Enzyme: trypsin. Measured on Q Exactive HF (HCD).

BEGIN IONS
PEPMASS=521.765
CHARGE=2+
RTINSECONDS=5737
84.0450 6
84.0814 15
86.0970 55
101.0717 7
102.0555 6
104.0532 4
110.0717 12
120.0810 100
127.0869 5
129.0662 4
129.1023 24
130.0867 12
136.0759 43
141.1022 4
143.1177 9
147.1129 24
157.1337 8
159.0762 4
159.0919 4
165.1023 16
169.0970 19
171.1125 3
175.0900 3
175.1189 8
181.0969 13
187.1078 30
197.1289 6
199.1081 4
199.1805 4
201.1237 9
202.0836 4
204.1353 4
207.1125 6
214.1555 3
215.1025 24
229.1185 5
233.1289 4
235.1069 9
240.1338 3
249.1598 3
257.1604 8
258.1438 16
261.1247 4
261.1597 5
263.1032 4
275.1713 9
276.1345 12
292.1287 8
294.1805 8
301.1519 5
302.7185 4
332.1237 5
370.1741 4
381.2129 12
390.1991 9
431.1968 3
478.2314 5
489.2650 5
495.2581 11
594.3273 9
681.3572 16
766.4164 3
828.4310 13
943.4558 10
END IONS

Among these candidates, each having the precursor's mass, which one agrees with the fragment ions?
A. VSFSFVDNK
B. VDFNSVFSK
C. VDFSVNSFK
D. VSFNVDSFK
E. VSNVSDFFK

C fits best.

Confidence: 0.99
Assignments: y1 147.1129, y2 294.1805, y3 381.2129, y4 495.2581, y5 594.3273, y6 681.3572, y7 828.4310, y8 943.4558, b2 215.1025, y1-H2O 129.1023, y1-NH3 130.0867, y4-NH3 478.2314, b4-H2O 431.1968, a2 187.1078, SVN internal 301.1519, K-NH3 immonium 84.0814, F immonium 120.0810